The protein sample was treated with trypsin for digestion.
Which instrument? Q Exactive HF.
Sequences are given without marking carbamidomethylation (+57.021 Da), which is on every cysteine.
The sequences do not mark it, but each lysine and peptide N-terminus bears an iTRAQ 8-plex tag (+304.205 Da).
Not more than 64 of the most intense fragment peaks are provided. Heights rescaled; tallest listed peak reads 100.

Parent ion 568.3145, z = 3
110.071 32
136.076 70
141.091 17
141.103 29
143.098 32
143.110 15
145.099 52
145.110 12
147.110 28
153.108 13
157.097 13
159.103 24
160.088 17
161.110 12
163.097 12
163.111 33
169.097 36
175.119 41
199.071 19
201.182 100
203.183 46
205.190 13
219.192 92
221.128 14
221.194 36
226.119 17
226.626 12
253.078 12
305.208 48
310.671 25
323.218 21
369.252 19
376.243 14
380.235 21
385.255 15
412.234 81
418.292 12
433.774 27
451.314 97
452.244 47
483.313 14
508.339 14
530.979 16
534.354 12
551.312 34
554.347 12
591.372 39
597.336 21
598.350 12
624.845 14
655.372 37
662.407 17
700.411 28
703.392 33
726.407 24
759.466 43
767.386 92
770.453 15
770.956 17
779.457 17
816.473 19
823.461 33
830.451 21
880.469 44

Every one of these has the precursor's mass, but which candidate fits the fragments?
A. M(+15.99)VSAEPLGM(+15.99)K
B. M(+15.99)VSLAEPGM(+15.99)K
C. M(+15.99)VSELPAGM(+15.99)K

C, namely M(+15.99)VSELPAGM(+15.99)K.

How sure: 0.99
Marked peaks: 226.12 = internal-PAG; 305.21 = intact tag; 380.24 = y5-CH4SO 2+; 412.23 = y5 2+; 451.31 = y1; 452.24 = b1; 534.35 = y2-CH4SO; 551.31 = b2; 591.37 = y3-CH4SO; 598.35 = y2; 655.37 = y3; 662.41 = y4-CH4SO; 703.39 = b4-CH4SO; 726.41 = y4; 759.47 = y5-CH4SO; 767.39 = b4; 816.47 = b5-CH4SO; 823.46 = y5; 880.47 = b5